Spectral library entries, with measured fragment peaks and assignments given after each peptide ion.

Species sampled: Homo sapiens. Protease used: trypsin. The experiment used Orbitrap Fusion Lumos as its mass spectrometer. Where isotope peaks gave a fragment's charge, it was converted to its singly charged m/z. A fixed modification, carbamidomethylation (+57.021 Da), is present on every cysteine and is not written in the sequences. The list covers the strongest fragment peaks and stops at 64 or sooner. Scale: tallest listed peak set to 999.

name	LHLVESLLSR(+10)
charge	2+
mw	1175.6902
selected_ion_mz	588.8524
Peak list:
- [926.556, 999] y8
- [1176.698, 584] precursor
- [251.151, 484] b2
- [813.472, 425] y7
- [1063.616, 419] y9
- [893.520, 401]
- [285.135, 303]
- [364.235, 238] b3
- [714.404, 193] y6
- [166.061, 102]
- [1141.663, 96]
- [234.124, 86]
- [223.155, 81] a2
- [268.108, 70]
- [585.361, 58] y5
- [257.140, 55]
- [110.071, 52] imm(H)
- [468.246, 42]
- [136.076, 41]
- [313.197, 34]
- [463.305, 34] b4
- [579.849, 27] precursor-H2O(2+)
- [656.409, 26]
- [355.161, 25]
- [963.519, 24]
- [581.331, 24]
- [324.146, 23]
- [120.081, 23]
- [178.254, 22]
- [925.555, 20]
- [623.341, 19]
- [592.345, 18] b5
- [186.124, 17]
- [185.128, 17] y1
- [580.282, 17]
- [531.317, 16]
- [426.279, 16]
- [444.284, 16]
- [1182.888, 16]
- [143.118, 16]
- [137.117, 16]
- [752.371, 15]
- [326.152, 15]
- [892.520, 15]
- [686.358, 14]
- [235.107, 14]
- [812.470, 13]
- [596.943, 13]
- [159.092, 13]
- [129.102, 12]
- [212.149, 12]
- [447.261, 12]
- [884.018, 11]
- [962.520, 10]
- [199.072, 10]
How sure: near certain

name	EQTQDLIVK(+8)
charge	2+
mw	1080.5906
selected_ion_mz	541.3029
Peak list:
- [804.409, 999]
- [824.497, 541] y7
- [249.160, 435]
- [1081.599, 312] precursor
- [926.408, 283]
- [136.076, 274]
- [726.377, 232]
- [129.102, 186]
- [595.391, 177] y5
- [277.155, 175]
- [240.098, 168] b2-H2O
- [912.476, 168]
- [155.127, 166] y1
- [723.450, 150] y6
- [1062.518, 137]
- [733.372, 130]
- [917.494, 125]
- [254.196, 125] y2
- [1028.552, 113]
- [143.118, 105]
- [110.071, 102]
- [811.382, 98] b7-NH3
- [129.066, 93]
- [1080.521, 85]
- [696.356, 82]
- [604.330, 81]
- [1011.526, 72]
- [480.363, 70] y4
- [367.280, 69] y3
- [715.421, 68]
- [584.231, 68] b5-H2O
- [341.146, 67] b3-H2O
- [612.335, 66]
- [212.103, 66]
- [137.117, 57] y1-H2O
- [510.291, 53]
- [697.316, 53] b6-H2O
- [706.423, 53] y6-NH3
- [1045.574, 53]
- [943.471, 50]
- [258.145, 49]
- [171.113, 47]
- [258.109, 47] b2
- [137.104, 47]
- [157.097, 47]
- [505.262, 46]
- [240.134, 41]
- [302.058, 39]
- [567.206, 38]
- [282.180, 38]
- [690.403, 36]
- [532.796, 35] precursor-NH3(2+)
- [752.442, 35]
- [624.378, 34]
- [147.113, 33]
- [842.420, 33]
- [195.077, 33]
- [339.203, 32]
- [159.113, 32]
- [230.114, 32] a2
- [272.124, 32]
- [508.108, 31]
- [679.423, 31]
- [185.128, 31]
How sure: near certain

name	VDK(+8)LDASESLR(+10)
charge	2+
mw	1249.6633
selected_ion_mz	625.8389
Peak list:
- [1250.614, 999]
- [787.383, 271] y7
- [900.467, 202] y8
- [1036.577, 185] y9
- [137.116, 102]
- [1151.604, 88] y10
- [672.355, 82] y6
- [616.831, 54] precursor-H2O(2+)
- [1121.549, 40]
- [464.297, 39] b4
- [601.319, 32] y5
- [579.325, 32] b5
- [252.144, 28] int DK(+8)
- [276.156, 27]
- [446.285, 25] b4-H2O
- [869.471, 25]
- [797.378, 23]
- [903.438, 18]
- [351.212, 18] b3
- [129.102, 18]
- [1022.500, 17]
- [777.377, 16]
- [509.779, 15]
- [1233.578, 14]
- [333.201, 14] b3-H2O
- [474.242, 14]
- [110.071, 13]
- [234.133, 13]
- [251.150, 13]
- [385.243, 12] y3
- [295.104, 12]
- [185.127, 12] y1
- [350.149, 11]
- [1024.496, 11]
- [682.843, 11]
- [239.095, 11]
- [365.228, 11] int DK(+8)L
How sure: near certain